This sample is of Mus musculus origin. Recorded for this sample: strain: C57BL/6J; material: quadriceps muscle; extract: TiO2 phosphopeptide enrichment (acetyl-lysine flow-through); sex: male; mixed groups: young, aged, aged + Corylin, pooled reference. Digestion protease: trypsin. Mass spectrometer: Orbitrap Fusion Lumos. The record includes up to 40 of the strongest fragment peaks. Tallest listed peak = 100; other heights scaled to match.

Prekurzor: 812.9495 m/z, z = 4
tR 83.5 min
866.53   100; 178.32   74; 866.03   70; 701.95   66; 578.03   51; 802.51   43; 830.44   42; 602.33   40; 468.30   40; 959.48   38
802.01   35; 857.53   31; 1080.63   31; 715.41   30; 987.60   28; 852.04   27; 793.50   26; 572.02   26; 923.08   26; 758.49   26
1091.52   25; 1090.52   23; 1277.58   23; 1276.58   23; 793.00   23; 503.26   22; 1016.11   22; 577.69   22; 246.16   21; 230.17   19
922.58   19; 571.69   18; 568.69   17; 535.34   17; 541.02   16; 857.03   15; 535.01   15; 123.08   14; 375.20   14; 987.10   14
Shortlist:
* [TMT6plex]-K[TMT6plex]K[TMT6plex]LETDISQIQGEMEDIVQEAR as its M+1 isotope	45%
* [TMT6plex]-K[TMT6plex]K[TMT6plex]LETDISQIQ[Deamidated]GEMEDIVQEAR	40%
* [TMT6plex]-K[TMT6plex]K[TMT6plex]LETDISQ[Deamidated]IQGEMEDIVQEAR	5%
Observed mass: 3247.769 Da (M+1 peak)
Matched peaks, assuming the first: 866.53 [b9(2+) 13C]; 866.03 [b9(2+)]; 701.95 [b6(2+)]; 578.03 [b9(3+) 13C]; 802.51 [b8(2+) 13C]; 830.44 [y7]; 602.33 [y5]; 468.30 [b6(3+)]; 959.48 [y8]; 802.01 [b8(2+)]; 857.53 [b9-18(2+) 13C]; 715.41 [y6]; 793.50 [b8-18(2+) 13C]; 923.08 [b10(2+) 13C]; 758.49 [b7(2+)]; 1091.52 [y9 13C]; 1090.52 [y9]; 1277.58 [y11 13C]; 1276.58 [y11]; 793.00 [b8-18(2+)]; 503.26 [y4]; 577.69 [b9(3+)]; 246.16 [y2]; 230.17 [whole tag]; 922.58 [b10(2+)]; 535.34 [b8(3+) 13C]; 857.03 [b9-18(2+)]; 535.01 [b8(3+)]; 375.20 [y3]